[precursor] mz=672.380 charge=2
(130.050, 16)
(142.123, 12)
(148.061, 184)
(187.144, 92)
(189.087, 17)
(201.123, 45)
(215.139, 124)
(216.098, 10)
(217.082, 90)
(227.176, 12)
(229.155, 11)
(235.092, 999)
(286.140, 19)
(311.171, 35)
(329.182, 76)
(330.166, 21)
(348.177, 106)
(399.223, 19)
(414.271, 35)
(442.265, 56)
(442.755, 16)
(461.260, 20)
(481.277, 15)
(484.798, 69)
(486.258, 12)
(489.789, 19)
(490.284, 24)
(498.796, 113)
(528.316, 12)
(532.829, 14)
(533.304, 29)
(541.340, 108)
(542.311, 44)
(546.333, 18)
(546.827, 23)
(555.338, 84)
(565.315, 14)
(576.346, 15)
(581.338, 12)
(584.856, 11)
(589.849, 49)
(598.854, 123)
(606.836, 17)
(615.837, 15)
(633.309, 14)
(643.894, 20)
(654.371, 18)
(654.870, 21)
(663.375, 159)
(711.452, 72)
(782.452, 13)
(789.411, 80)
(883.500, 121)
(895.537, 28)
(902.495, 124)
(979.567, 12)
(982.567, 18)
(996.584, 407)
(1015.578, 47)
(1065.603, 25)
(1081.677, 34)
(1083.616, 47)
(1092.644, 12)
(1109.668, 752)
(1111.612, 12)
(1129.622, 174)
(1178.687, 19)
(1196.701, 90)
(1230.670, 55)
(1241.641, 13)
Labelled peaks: 235.092 y2; 1109.668 b10; 996.584 b9; 148.061 y1; 1129.622 y10; 663.375 parent-H2O 2+; 902.495 y8; 215.139 b2; 598.854 b11 2+; 883.500 b8; 498.796 b9 2+; 348.177 y3; 187.144 a2; 1196.701 b11; 217.082 y2-H2O; 555.338 b10 2+; 789.411 y7; 329.182 b3; 711.452 b6; 442.265 b4; 1230.670 y11; 589.849 b11-H2O 2+; 1015.578 y9; 201.123 LS internal; 311.171 b3-H2O; 414.271 a4; 1081.677 a10; 490.284 b9-NH3 2+; 546.827 b10-NH3 2+; 330.166 y3-H2O; 461.260 y4; 399.223 GDLL internal; 489.789 b9-H2O 2+; 286.140 GDL internal; 1178.687 b11-H2O; 546.333 b10-H2O 2+; 606.836 y11-H2O 2+; 130.050 y1-H2O; 615.837 y11 2+; 633.309 y6; 565.315 y10 2+; 227.176 LL internal; 1092.644 b10-NH3; 979.567 b9-NH3; 1111.612 y10-H2O; 216.098 TN internal
Proposed peptides:
  ITNLLRGDLLSE, 99%
Modified residues: none; Monoisotopic mass: 1342.7456 Da; Precursor neutral mass: 1342.745 Da

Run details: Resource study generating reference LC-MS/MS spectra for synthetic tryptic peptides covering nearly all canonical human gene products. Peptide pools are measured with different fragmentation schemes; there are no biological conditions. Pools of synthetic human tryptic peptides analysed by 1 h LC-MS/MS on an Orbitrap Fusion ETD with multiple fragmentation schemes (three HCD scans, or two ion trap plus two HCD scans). Experimental condition: run type: standard. MS/MS fragmentation: HCD. Sample: chemically synthesised peptides.